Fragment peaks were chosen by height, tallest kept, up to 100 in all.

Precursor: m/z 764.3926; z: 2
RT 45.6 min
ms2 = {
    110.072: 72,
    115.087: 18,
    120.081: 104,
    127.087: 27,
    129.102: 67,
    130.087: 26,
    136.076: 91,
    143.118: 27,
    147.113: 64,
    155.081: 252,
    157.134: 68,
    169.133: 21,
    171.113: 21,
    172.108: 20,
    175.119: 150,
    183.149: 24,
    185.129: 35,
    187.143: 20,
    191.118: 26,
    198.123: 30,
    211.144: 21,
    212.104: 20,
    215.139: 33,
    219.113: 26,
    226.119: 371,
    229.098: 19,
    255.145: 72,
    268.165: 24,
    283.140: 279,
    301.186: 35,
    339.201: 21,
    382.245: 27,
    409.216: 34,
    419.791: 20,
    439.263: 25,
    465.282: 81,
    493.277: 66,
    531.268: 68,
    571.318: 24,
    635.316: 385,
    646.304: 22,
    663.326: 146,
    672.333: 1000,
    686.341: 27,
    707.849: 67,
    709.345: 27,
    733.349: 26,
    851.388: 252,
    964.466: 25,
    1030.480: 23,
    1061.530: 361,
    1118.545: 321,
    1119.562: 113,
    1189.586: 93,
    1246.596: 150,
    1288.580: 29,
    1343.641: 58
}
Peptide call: LAPGAGPLSEPEYAR
How sure: 0.99
PTMs: none; Elemental formula: C68H106N18O22; Mass error: -1.5 ppm
Matched peaks:
y13++ 672.333
y5 635.316
internal APG 226.119
y9 1061.530
y10 1118.545
internal PGAG 283.140
y7 851.388
internal PG 155.081
y1 175.119
y12 1246.596
y13-H2O++ 663.326
b12 1119.562
y11 1189.586
immonium Y 136.076
a2 157.134
y9++ 531.268
y14++ 707.849
internal PGAGPL 493.277
y13 1343.641
b2 185.129
y3 409.216
internal PG-CO 127.087
y8 964.466
internal PL-CO 183.149
internal GPL 268.165
b4 339.201
internal PL 211.144

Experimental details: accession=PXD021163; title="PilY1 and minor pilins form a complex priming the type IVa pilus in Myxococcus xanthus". Species of origin: Myxococcus xanthus DK 1622. Sample conditions: strain: DK1622 derivative. Protease for the digest: trypsin. Data acquired on Q Exactive.